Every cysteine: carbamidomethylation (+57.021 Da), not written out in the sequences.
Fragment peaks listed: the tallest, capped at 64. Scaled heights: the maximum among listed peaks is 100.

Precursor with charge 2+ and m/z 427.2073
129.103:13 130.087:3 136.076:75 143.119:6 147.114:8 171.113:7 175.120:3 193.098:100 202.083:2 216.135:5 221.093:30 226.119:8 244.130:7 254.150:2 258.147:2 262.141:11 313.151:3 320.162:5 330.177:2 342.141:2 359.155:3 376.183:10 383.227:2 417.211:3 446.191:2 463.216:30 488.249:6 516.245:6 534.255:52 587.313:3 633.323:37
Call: GYVASNS[Formyl]K (prob. 90%)
Modifications: formylation on S7
Elemental formula: C36H56N10O14
Theoretical neutral mass: 852.3977 Da
Share of listed intensity explained: 92%
Bond coverage: 6 of 7
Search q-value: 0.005
Precursor neutral mass: 852.400 Da
Order not shown by the fragments: G1-Y2
Identified fragments:
147.11: y1 +K
262.14: y2 +S[Formyl]
376.18: y3 +N
463.22: y4 +S
534.26: y5 +A
633.32: y6 +V
221.09: b2 +GY
320.16: b3 +V
129.10: y1-H2O
130.09: y1-NH3
244.13: y2-H2O
359.16: y3-NH3
446.19: y4-NH3
516.25: y5-H2O
193.10: a2
143.12: int. VA-CO
171.11: int. VA
202.08: int. SN
258.15: int. VAS
136.08: Y immonium

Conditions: Organism of origin: Arabidopsis thaliana. Recorded for this sample: strain: Col-0; genotype: wild type; material: seedlings (cotyledons); treatment: none (no lincomycin); time: 6 days after sowing; extract: soluble protein fraction. Protease: trypsin. Acquired on Q Exactive.